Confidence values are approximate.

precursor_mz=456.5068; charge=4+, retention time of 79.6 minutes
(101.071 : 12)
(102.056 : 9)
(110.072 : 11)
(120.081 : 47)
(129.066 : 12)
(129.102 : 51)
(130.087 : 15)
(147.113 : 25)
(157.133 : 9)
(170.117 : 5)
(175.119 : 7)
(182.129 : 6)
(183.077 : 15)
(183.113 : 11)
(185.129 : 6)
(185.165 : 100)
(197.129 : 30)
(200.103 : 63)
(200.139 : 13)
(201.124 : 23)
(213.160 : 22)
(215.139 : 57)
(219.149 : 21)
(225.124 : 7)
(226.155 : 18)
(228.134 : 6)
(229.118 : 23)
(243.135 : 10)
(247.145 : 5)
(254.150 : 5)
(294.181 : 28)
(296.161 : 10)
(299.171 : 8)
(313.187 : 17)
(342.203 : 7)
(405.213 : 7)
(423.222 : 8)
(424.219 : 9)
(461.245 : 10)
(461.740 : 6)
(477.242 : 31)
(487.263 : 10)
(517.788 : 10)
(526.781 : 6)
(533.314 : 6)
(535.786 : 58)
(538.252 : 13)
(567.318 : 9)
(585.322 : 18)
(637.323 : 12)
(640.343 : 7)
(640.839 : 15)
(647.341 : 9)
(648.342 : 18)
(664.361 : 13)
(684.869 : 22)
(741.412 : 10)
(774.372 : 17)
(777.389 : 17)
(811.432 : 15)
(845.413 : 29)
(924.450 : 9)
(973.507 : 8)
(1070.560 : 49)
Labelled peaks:
147.113  y1 +K
294.181  y2 +F
423.222  y3 +E
538.252  y4 +D
637.323  y5 +V
774.372  y6 +H
845.413  y7 +A
973.507  y8 +K
487.263  y8++
1070.560  y9 +P
535.786  y9++
585.322  y10++ +V
684.869  y12++ +AQ
741.412  y13++ +I
213.160  b2 +LV
342.203  b3 +E
129.102  y1-H2O
130.087  y1-NH3
405.213  y3-H2O
526.781  y9-H2O++
640.343  y11-H2O++
640.839  y11-NH3++
185.165  a2
157.133  internal-IA-CO
185.129  internal-IA
197.129  internal-VP
200.103  internal-AQ
200.139  internal-KA
201.124  internal-VE-CO
215.139  internal-EI-CO
225.124  internal-EI-H2O
226.155  internal-PK
228.134  internal-QV
229.118  internal-VE
243.135  internal-EI
299.171  internal-AQV
313.187  internal-IAQ
101.071  Q immonium
102.056  E immonium
110.072  H immonium
120.081  F immonium
Assignment: LVEIAQVPKAHVDEFK
How sure: 99%
Also possible: nothing close
PTMs: none | Formula: C84H135N21O24 | Calculated mass: 1821.9989 Da | Precursor error: -0.4 ppm | Backbone bonds with an ion: 13 of 15 | Source protein: UTP--glucose-1-phosphate uridylyltransferase (UGP2, Q16851) | Location: 304-319 | Order not shown by the fragments: L1-V2, A5-Q6

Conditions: Taxonomy: Homo sapiens. Sample details: material: peripheral blood mononuclear cells; treatment: inflammatory stimulation plus dexamethasone; extract: cytoplasmic proteins. Proteolysis: trypsin. Peptide fragmentation: HCD.